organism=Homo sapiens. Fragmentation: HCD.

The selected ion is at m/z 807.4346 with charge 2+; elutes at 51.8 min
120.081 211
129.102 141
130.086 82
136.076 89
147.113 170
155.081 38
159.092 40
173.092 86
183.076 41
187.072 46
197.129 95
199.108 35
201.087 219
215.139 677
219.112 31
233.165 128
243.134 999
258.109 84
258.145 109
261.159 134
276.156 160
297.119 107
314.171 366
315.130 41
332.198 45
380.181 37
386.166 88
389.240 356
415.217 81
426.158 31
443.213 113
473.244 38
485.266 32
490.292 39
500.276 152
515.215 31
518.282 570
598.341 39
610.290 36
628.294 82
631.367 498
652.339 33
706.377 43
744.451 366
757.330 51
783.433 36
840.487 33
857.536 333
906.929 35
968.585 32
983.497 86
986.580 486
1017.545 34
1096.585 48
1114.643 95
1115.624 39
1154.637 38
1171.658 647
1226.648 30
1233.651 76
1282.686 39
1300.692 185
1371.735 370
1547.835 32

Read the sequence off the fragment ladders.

Precursor at m/z 807.4346 and 2+, hence neutral mass 1612.855 Da.

Here is the y series, read from the C-terminus and starting from water plus a proton (19.018):
y1 147.113: +128.095 = K
y2 276.156: +129.043 = E
y3 389.240: +113.084 = L/I
y4 518.282: +129.042 = E
y5 631.367: +113.085 = L/I
y6 744.451: +113.084 = L/I
y7 857.536: +113.085 = L/I
y8 986.580: +129.044 = E
y9 1114.643: +128.063 = Q
y10 1171.658: +57.015 = G
y11 1300.692: +129.034 = E
y12 1371.735: +71.043 = A
Whole peptide (MH+) minus the last y ion: 242.13 = perhaps E + L/I, or K + N (order unknown)

b series, N-terminal end first, starting from the mass of a proton (1.007):
b2 243.134: +242.127 = perhaps E + L/I, or K + N (order unknown)
b3 314.171: +71.037 = A
b4 443.213: +129.042 = E
b6 628.294: +185.081 = perhaps A + N, or G + Q (order unknown)
b7 757.330: +129.036 = E
b9 983.497: +226.167 = a mass that would fit L/I + L/I
b10 1096.585: +113.088 = L/I

Result: <242.127>AEGQELLLELEK, incomplete where a mass is shown. Mass does not tell L from I, so L stands for either.

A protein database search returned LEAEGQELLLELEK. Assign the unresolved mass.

242.127 = LE (calculated 242.127)
The peptide's calculated mass is 1612.856 Da.

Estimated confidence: secure
Marked peaks:
mz,ion
129.102,y1-H2O
130.086,y1-NH3
147.113,y1
173.092,int EA-CO
183.076,int EA-H2O
187.072,int EG
201.087,int EA
215.139,a2
243.134,b2
258.109,int QE
258.145,y2-H2O
276.156,y2
297.119,int EGQ-H2O
314.171,b3
315.130,int EGQ
386.166,int AEGQ
389.240,y3
415.217,a4
443.213,b4
500.276,y4-H2O
518.282,y4
628.294,b6
631.367,y5
744.451,y6
757.330,b7
857.536,y7
983.497,b9
986.580,y8
1096.585,b10
1114.643,y9
1154.637,y10-NH3
1171.658,y10
1282.686,y11-H2O
1300.692,y11
1371.735,y12